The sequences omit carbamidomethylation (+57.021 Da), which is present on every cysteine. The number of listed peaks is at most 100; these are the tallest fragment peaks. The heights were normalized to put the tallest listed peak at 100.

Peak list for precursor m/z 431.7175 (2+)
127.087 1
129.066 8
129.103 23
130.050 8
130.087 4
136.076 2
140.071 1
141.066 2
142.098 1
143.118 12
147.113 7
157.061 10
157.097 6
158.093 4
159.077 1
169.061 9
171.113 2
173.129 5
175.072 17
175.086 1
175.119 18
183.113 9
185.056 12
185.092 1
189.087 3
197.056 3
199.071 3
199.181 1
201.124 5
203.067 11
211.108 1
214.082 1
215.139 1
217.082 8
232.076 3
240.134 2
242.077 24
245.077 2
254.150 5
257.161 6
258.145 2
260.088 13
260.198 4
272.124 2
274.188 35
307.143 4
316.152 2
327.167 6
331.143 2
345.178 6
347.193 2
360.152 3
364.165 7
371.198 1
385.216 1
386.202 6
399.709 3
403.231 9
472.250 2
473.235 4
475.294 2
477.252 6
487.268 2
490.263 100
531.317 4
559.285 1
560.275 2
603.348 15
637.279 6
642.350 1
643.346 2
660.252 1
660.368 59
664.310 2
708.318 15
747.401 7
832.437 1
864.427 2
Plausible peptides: {"DSGISEVR": "very high"}
Modifications: none
Chemical formula: C34H59N11O15
Theoretical neutral mass: 861.4192 Da
Mass error: +1.4 ppm
Bonds covered: 7 of 7
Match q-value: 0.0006
Protein: Alpha-crystallin A chain (CRYAA, P02489)
Residues: 58-65
Protein's organism: Homo sapiens
Neutral mass: 861.420 Da
Residues the ladder does not order: none
Fragment annotation: internal-GI-CO = 143.118, y1-NH3+ = 158.093, internal-GI = 171.113, internal-IS-CO = 173.129, a2+ = 175.072, y1+ = 175.119, internal-IS-H2O = 183.113, b2-H2O+ = 185.056, internal-SE-CO = 189.087, internal-SE-H2O = 199.071, internal-IS = 201.124, b2+ = 203.067, internal-SE = 217.082, internal-SGI-H2O = 240.134, b3-H2O+ = 242.077, y2-NH3+ = 257.161, internal-SGI = 258.145, b3+ = 260.088, y2+ = 274.188, internal-SEV = 316.152, internal-SGIS = 345.178, y3-H2O+ = 385.216, y3-NH3+ = 386.202, y3+ = 403.231, y4-H2O+ = 472.250, y4-NH3+ = 473.235, y4+ = 490.263, y5+ = 603.348, y6-NH3+ = 643.346, y6+ = 660.368, y7+ = 747.401

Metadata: The sample was obtained from Homo sapiens. Sample details: material: lens fiber cells; extract: urea-insoluble fraction. The peptides come from proteins digested with trypsin. Fragmentation by HCD; spectra measured on Q Exactive.